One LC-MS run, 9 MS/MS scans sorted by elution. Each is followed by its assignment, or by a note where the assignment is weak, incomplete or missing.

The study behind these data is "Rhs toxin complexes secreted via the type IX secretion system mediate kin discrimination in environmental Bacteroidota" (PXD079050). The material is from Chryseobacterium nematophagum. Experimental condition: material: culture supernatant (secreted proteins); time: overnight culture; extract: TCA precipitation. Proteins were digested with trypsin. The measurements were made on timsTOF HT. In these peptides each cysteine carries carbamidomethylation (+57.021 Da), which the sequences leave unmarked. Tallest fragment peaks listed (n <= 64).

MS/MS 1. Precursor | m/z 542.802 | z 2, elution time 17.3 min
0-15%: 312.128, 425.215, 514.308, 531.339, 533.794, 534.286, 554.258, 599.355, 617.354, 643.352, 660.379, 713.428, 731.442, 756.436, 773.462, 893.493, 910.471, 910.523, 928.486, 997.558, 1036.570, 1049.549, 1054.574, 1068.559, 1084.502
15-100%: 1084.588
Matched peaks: b3 312.13; b4 425.22; y4-NH3 514.31; y4 531.34; precursor-H2O²⁺ 533.79; precursor-NH3²⁺ 534.29; b5 554.26; y5-NH3 643.35; y5 660.38; y6-NH3 756.44; y6 773.46; y7-NH3 893.49; b8 910.47; y7 910.52; y8 997.56; precursor 1084.59
Sequence: SSHLESLRR
Match confidence: 99%

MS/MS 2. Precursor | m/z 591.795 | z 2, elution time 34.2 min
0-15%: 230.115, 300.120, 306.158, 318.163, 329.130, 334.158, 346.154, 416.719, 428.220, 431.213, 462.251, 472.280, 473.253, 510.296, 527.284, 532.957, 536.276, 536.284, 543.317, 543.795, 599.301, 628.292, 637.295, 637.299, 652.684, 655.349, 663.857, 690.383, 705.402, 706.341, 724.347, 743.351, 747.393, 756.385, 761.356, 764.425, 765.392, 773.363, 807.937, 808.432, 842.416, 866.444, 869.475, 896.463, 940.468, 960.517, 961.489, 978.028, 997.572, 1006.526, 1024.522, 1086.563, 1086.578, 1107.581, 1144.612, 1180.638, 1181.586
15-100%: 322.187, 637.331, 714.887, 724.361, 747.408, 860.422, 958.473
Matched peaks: y4 472.28; y5 543.32; y6 690.38; y7 747.41; y9 1024.52
Sequence: TGNYGFAPDLK
Match confidence: 90%

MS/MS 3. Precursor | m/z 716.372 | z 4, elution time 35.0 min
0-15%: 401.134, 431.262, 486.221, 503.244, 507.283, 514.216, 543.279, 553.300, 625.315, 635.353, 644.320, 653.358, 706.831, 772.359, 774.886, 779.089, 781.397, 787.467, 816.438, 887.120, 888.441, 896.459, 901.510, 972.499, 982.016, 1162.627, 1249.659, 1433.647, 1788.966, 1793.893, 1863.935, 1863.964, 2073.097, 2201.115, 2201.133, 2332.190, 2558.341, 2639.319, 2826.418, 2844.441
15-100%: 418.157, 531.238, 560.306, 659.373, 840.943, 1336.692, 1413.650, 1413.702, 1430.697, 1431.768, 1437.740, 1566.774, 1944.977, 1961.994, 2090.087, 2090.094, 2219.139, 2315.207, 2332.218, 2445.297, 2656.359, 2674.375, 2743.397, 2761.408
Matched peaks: b4-NH3 401.13; b4 418.16; y4 431.26; a5 503.24; b5-NH3 514.22; b5 531.24; y5-NH3 543.28; y5 560.31; b6 644.32; y6 659.37; y14-H2O²⁺ 774.89; y7 787.47; y16-H2O²⁺ 888.44; y8 901.51; y18-H2O²⁺ 972.50; y10 1162.63; y11 1249.66; y12 1336.69; y13 1437.74; y14 1566.77; y16 1793.89; y18-NH3 1944.98; y18 1961.99; y19 2090.09; y20-H2O 2201.12; y20 2219.14; y21-NH3 2315.21; y21 2332.22; y22 2445.30; y24-H2O 2656.36; y24 2674.38; y25-H2O 2743.40; y25 2761.41
Sequence: TSDNILEKPANIETSSFNNKVEGVQK
Match confidence: 99%

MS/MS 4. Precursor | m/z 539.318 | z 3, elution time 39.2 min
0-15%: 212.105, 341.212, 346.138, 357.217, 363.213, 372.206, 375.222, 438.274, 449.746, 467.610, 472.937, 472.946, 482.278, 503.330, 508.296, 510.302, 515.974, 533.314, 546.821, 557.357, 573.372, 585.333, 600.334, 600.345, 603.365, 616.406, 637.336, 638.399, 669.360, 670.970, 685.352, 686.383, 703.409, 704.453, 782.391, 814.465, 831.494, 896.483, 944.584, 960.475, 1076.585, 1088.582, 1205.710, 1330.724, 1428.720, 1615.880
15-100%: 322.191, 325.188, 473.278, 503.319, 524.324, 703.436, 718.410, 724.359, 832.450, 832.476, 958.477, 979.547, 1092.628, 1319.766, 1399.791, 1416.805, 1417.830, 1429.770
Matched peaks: internal-PN 212.11; internal-PNL 325.19; y3-H2O 357.22; y3 375.22; internal-PNLI 438.27; y4 503.32; b5 524.32; precursor-H2O³⁺ 533.31; y9²⁺ 546.82; y10²⁺ 603.37; y5 616.41; y6 703.44; y7-H2O 814.47; y7 832.48; b8-NH3 896.48; y8 979.55; y9 1092.63; y10 1205.71; y11 1319.77; y12-NH3 1399.79; y12 1416.81
Sequence: AKPNLIFESIKIDK
Match confidence: 99%

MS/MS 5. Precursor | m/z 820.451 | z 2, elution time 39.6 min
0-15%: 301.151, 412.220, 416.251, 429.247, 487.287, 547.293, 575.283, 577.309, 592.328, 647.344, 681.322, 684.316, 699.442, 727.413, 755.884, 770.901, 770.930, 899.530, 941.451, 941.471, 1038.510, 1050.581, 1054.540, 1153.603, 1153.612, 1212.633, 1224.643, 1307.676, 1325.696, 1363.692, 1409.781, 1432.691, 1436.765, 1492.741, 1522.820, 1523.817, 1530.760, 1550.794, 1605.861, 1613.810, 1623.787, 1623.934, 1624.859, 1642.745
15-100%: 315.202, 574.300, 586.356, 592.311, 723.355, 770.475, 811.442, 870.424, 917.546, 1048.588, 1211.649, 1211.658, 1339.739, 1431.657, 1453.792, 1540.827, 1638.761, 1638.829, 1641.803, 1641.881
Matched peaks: b3 301.15; y3 315.20; b4-NH3 412.22; y4 416.25; b4 429.25; y5 487.29; b5-H2O 574.30; b5-NH3 575.28; b10²⁺ 577.31; y6 586.36; b5 592.31; y7 699.44; b6 723.36; y8 770.48; precursor-H2O²⁺ 811.44; b7 870.42; y9-H2O 899.53; y9 917.55; b8 941.45; y10 1048.59; b9 1054.54; b10 1153.60; y11 1211.65; b11 1224.64; b12-H2O 1307.68; b12 1325.70; y12 1339.74; y13-NH3 1436.77; y13 1453.79; y14-H2O 1522.82; y14-NH3 1523.82; y14 1540.83
Sequence: VSNKYMFAIVATPAK
Match confidence: 99%

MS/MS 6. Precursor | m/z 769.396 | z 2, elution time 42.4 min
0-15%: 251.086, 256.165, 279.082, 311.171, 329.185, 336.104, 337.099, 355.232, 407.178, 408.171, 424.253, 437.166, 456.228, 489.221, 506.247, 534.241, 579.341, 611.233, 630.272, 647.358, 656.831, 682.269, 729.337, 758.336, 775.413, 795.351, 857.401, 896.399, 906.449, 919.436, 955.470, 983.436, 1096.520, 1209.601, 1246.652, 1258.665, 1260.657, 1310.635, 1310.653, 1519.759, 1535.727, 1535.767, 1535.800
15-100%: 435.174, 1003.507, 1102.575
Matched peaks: b3-H2O 311.17; b3 329.19; b4-H2O 424.25; y5 611.23; y6 682.27; y7 795.35; y8 896.40; y9-CH4SO 919.44; y9 983.44; y10 1096.52; y11 1209.60; y12-CH4SO 1246.65; y12 1310.65
Sequence: VQTILSTLASDDM(ox)K
Match confidence: 90%

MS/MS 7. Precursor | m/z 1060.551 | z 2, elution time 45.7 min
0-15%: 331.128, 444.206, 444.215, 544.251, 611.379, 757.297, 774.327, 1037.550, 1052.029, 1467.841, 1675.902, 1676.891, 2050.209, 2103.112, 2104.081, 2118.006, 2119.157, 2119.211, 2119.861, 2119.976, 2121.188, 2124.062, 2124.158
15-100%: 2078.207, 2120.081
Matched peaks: b3 331.13; b4 444.21; b7-NH3 757.30; b7 774.33; y8 1037.55; precursor-NH3²⁺ 1052.03; y14 1676.89; precursor 2120.08
Sequence: SDQITNDPVILEDLYEKK
Match confidence: 60%

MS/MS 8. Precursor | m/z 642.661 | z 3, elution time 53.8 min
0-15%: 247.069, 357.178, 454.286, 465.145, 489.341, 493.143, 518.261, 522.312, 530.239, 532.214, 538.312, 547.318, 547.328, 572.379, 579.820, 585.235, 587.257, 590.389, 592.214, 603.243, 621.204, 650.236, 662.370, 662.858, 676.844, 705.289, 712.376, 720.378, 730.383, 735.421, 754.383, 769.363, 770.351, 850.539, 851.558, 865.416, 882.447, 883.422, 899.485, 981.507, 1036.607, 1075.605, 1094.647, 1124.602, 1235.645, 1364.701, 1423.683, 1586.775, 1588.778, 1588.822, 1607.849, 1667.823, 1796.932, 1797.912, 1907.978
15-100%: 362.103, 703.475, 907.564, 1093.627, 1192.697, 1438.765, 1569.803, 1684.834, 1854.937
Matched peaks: b4 357.18; internal-DMD 362.10; y8²⁺ 454.29; y4 489.34; internal-DMDM 493.14; y10-H2O²⁺ 538.31; y10²⁺ 547.32; y5-H2O 572.38; b6-H2O 585.24; y5 590.39; b6 603.24; y12²⁺ 662.37; y6 703.48; y7 850.54; y8 907.56; y9 1036.61; y10 1093.63; y11 1192.70; y13 1438.77; y14 1569.80; y15 1684.83; y16 1797.91; y17 1854.94
Sequence: AGIDMDMVGEGFLTTLKK
Match confidence: 99%

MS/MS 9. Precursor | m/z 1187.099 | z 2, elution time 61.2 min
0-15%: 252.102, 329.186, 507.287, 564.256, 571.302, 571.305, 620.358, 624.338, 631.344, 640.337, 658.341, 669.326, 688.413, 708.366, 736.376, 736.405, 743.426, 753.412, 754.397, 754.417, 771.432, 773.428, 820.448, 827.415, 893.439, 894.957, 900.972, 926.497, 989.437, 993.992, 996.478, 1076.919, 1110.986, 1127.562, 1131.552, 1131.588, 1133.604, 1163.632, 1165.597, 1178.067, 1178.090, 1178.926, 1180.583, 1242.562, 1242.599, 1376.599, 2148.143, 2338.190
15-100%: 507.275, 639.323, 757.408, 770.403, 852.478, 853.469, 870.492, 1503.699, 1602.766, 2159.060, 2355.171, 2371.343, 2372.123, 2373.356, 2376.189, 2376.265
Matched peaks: y5 507.28; b5 571.31; y6 620.36; b6-H2O 640.34; b6 658.34; a7 743.43; b7-H2O 753.41; b7-NH3 754.40; b7 771.43; b8-H2O 852.48; b8-NH3 853.47; b8 870.49; y17-NH3²⁺ 893.44; y11 1127.56; b10 1131.59; precursor-H2O²⁺ 1178.09; y12 1242.60; y14 1503.70; y15 1602.77; y20 2159.06
Sequence: ITLNESIVNFDFDSSALTSTAK
Match confidence: 90%